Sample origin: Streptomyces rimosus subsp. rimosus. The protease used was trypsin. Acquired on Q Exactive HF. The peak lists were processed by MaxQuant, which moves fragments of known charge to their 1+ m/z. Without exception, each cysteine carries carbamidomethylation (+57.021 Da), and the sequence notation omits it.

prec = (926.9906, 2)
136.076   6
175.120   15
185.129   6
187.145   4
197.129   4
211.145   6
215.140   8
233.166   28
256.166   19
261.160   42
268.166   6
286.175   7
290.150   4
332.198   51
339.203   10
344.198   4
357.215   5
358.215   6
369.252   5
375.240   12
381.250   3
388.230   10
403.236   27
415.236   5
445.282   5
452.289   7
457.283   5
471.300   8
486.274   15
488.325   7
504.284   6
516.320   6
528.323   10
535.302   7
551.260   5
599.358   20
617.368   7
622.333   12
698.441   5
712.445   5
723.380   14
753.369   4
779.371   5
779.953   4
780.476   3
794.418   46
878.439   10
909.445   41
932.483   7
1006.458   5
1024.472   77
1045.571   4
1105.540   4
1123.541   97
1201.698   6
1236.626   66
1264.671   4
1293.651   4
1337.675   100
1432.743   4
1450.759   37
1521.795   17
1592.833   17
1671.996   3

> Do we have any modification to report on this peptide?
No, nothing to report.

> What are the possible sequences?
FLAALTLVDDATSFGGVR [firm, 99%]

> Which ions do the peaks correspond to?
- y1, 175.120
- internal-LA, 185.129
- internal-LT-CO, 187.145
- internal-LT-H2O, 197.129
- internal-LT, 215.140
- a2, 233.166
- internal-LAA, 256.166
- b2, 261.160
- internal-ALT-H2O, 268.166
- internal-ALT, 286.175
- b3, 332.198
- internal-AALT, 357.215
- internal-LAAL, 369.252
- a4, 375.240
- y4, 388.230
- b4, 403.236
- a5, 488.325
- b5, 516.320
- y5, 535.302
- b6-H2O, 599.358
- b6, 617.368
- y6, 622.333
- b7-H2O, 712.445
- y7, 723.380
- y8, 794.418
- y9, 909.445
- y10-H2O, 1006.458
- y10, 1024.472
- y11-H2O, 1105.540
- y11, 1123.541
- y12, 1236.626
- y13, 1337.675
- y14-H2O, 1432.743
- y14, 1450.759
- y15, 1521.795
- y16, 1592.833

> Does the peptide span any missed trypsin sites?
None were missed.

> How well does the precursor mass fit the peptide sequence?
Theoretical m/z = 926.9938, thus error = -3.5 ppm.

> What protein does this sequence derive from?
Cystathionine gamma-synthase (metB2, A0ABY3Z475), residues 313 to 330.